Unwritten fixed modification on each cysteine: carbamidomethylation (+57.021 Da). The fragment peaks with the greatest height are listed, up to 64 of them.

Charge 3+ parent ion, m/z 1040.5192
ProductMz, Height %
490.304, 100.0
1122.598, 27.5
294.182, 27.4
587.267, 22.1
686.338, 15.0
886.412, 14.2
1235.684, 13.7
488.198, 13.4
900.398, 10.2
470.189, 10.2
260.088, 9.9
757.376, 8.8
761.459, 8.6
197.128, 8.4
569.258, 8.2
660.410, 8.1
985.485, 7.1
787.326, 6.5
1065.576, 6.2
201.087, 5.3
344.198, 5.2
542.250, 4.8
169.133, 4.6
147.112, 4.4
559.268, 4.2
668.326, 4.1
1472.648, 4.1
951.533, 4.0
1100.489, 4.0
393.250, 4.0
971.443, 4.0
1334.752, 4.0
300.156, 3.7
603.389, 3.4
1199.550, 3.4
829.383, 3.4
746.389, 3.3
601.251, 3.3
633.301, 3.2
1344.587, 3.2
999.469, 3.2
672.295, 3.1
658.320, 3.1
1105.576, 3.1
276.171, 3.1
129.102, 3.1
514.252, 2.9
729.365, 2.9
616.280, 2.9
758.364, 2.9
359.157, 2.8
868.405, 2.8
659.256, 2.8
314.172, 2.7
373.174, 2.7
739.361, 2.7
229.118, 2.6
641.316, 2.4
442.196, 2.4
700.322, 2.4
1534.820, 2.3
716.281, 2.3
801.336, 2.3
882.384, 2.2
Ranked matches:
1. SGDLDVVAEVDDEQIAEVLGNW[Trp->Kynurenin]TGIPVFK: good
Mods: oxidation to kynurenine on W22; Formula: C138H215N33O49; Matched intensity: 80%; Backbone bonds with an ion: 23 of 28; Measured neutral mass: 3118.536 Da
Identified fragments: [(147.112, "y(1)"), (294.182, "y(2)"), (393.250, "y(3)"), (197.128, "y(3)^2"), (490.304, "y(4)"), (603.389, "y(5)"), (660.410, "y(6)"), (761.459, "y(7)"), (951.533, "y(8)"), (1065.576, "y(9)"), (1122.598, "y(10)"), (1235.684, "y(11)"), (1334.752, "y(12)"), (1534.820, "y(14)"), (260.088, "b(3)"), (373.174, "b(4)"), (488.198, "b(5)"), (587.267, "b(6)"), (686.338, "b(7)"), (757.376, "b(8)"), (886.412, "b(9)"), (985.485, "b(10)"), (1344.587, "b(13)"), (1472.648, "b(14)"), (129.102, "y(1)-H2O"), (276.171, "y(2)-H2O"), (1105.576, "y(10)-NH3"), (470.189, "b(5)-H2O"), (569.258, "b(6)-H2O"), (668.326, "b(7)-H2O"), (739.361, "b(8)-H2O"), (868.405, "b(9)-H2O"), (201.087, "internal AE"), (229.118, "internal DL"), (300.156, "internal VAE"), (314.172, "internal DVV"), (344.198, "internal PVF")]

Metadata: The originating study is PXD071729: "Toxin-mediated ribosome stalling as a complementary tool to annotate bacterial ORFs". Species of origin: Mycobacterium tuberculosis H37Rv. Protein cleavage by trypsin. Acquired on Orbitrap Eclipse.